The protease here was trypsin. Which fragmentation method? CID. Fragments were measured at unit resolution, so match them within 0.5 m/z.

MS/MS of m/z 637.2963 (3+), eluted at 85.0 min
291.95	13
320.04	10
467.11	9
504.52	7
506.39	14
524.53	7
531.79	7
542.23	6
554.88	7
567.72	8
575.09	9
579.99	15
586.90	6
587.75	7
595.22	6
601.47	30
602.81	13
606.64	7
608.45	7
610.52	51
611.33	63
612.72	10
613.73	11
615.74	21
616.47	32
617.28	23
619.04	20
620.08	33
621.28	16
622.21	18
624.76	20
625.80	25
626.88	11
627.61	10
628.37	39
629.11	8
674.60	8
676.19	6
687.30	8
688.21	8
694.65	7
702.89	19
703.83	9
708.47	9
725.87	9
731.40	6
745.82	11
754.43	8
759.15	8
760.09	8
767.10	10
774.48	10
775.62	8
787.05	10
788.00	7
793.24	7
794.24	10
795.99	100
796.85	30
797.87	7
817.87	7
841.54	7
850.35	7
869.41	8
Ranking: {"(cam)-DFWDNLEKETDWVR": "80%", "D(cam)FWDNLEKETDWVR": "10%"}
Neutral mass: 1908.867 Da
Fragment ions for the leading candidate: 795.99 -> y12^2; 702.89 -> y11^2; 506.39 -> b3; 320.04 -> b2; 725.87 -> b11^2; 467.11 -> y7^2; 869.41 -> y13^2; 531.79 -> y8^2